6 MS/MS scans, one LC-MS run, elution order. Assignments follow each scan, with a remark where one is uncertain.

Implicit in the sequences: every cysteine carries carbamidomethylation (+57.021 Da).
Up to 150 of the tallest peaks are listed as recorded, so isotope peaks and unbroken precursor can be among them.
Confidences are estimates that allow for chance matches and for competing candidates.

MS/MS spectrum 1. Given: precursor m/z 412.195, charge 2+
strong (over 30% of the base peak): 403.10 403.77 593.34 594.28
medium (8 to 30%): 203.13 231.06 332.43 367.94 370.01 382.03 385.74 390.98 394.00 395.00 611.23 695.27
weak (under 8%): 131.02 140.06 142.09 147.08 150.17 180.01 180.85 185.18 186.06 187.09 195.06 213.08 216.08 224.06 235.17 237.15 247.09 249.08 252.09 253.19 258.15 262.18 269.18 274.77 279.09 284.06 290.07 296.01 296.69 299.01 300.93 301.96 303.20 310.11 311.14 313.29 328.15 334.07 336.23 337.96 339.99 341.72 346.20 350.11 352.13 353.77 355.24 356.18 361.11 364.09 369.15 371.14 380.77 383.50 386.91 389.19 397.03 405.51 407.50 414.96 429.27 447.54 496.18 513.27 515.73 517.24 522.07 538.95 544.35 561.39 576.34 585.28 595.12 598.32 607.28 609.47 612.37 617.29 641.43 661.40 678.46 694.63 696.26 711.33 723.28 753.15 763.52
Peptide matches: none found

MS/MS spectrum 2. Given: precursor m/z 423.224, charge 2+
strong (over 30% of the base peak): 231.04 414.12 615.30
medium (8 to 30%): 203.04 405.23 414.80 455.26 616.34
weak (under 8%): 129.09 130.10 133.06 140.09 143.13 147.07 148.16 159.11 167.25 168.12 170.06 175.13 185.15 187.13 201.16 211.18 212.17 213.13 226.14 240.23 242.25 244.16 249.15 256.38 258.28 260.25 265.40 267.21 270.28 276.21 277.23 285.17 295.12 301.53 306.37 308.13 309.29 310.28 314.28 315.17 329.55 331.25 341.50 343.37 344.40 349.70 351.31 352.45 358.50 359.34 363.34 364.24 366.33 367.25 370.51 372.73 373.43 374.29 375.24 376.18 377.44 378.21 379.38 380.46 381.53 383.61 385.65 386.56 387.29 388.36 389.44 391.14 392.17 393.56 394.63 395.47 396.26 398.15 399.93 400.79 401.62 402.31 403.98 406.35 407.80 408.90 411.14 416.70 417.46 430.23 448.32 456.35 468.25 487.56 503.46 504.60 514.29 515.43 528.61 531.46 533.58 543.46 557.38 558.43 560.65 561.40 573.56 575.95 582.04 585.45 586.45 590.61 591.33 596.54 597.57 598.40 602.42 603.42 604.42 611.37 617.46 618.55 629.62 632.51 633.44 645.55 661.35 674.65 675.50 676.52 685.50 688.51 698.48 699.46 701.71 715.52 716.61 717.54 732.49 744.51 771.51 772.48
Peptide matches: unassigned

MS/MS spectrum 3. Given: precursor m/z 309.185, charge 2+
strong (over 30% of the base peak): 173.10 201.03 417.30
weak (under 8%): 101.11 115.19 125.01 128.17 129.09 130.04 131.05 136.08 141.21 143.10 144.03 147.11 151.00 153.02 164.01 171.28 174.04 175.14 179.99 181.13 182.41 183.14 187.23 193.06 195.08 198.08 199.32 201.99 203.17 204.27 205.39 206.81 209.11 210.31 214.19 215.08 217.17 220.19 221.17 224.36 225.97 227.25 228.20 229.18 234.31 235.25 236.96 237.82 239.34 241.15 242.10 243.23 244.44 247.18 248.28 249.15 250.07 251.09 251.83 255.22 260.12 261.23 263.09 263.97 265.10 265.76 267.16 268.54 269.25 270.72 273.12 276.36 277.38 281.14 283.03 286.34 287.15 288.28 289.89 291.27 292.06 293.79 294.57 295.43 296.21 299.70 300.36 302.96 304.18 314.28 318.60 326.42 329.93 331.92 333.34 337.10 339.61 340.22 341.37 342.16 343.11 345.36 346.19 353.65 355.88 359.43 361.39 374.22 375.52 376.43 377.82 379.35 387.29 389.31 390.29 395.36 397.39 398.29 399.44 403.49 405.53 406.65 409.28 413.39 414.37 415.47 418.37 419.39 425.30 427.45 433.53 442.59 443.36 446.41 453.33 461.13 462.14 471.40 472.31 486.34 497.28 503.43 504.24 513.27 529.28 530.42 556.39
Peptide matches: no reliable match

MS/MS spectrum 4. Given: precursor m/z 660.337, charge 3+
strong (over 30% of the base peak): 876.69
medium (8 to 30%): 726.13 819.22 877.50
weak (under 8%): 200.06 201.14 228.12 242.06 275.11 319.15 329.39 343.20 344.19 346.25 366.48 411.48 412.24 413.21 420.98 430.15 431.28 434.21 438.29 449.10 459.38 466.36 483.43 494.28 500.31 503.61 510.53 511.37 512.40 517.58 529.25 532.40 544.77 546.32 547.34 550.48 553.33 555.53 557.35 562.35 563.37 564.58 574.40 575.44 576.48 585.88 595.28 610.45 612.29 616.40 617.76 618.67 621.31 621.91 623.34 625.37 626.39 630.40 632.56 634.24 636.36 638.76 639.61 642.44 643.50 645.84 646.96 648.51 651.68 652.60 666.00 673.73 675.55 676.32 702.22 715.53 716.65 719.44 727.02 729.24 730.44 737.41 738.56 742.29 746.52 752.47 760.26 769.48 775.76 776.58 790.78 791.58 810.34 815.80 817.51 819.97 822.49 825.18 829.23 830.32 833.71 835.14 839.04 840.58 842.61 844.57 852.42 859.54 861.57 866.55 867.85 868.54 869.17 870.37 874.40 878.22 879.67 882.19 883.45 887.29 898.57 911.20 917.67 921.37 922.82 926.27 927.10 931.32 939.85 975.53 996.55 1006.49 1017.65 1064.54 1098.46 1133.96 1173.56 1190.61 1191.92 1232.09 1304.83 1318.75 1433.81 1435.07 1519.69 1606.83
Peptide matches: none found

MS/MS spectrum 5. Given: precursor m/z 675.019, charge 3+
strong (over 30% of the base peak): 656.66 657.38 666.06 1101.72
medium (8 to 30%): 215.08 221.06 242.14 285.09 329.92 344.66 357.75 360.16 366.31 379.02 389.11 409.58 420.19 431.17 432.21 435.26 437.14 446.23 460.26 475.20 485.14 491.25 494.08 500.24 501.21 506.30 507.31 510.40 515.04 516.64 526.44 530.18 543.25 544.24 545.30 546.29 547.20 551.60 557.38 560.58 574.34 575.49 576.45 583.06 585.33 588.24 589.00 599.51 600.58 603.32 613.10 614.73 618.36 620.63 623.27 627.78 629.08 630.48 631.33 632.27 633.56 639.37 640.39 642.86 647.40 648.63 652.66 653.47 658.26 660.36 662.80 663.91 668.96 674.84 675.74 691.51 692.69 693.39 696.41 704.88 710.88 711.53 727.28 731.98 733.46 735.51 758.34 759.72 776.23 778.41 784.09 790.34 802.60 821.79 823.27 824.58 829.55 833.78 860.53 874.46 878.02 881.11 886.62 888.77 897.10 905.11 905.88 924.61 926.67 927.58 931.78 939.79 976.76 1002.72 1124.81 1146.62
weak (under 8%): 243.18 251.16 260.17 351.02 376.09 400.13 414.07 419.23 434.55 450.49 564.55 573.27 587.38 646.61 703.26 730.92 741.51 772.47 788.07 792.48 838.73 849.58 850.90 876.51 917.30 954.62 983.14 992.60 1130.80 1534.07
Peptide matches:
1. TIEELTAFLQVSAEACIK (90%)
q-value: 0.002
Order not shown by the fragments: T1-I2, L5-T6, F8-Q10, A13-E14, I17-K18
Matched peaks: 215.08 -> b2, 260.17 -> y2, 420.19 -> y3, 491.25 -> y4, 633.56 -> y11++, 668.96 -> y12++, 691.51 -> y6, 692.69 -> y6 13C, 776.23 -> y14++, 778.41 -> y7, 802.60 -> b15++, 905.11 -> y16++, 1101.72 -> y10-NH3, 1146.62 -> b10

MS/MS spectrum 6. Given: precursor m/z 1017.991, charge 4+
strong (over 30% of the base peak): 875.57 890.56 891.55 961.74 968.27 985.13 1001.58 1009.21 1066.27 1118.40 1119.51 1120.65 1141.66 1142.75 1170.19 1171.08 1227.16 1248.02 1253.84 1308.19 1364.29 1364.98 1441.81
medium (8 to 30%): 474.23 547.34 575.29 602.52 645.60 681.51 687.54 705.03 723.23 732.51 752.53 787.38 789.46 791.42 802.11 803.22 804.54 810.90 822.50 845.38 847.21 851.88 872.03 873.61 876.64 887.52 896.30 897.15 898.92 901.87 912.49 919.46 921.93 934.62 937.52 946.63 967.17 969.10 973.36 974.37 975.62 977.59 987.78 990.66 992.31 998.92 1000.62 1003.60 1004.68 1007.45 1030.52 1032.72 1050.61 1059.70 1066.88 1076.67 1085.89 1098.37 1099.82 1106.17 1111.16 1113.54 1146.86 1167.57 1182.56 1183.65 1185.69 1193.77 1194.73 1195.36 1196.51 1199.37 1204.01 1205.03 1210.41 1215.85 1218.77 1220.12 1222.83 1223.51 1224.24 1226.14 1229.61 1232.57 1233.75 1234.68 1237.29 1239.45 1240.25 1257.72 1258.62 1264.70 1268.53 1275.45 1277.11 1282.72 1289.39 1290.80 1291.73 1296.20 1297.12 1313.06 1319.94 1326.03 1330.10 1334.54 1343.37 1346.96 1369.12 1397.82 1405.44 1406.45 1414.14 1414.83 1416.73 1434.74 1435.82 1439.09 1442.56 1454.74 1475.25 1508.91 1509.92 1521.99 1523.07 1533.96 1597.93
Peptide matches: no peptide assigned

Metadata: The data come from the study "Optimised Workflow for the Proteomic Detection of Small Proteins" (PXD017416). The analysed material came from Bacillus subtilis subsp. subtilis str. 168. Experimental condition: strain: 168 trp+; material: cells; extract: trypsin digest; method: LTQ Orbitrap Elite, CID. Digestion: trypsin. The technique used to fragment the peptides was CID. Fragment masses are of low resolution, good to about 0.5 m/z.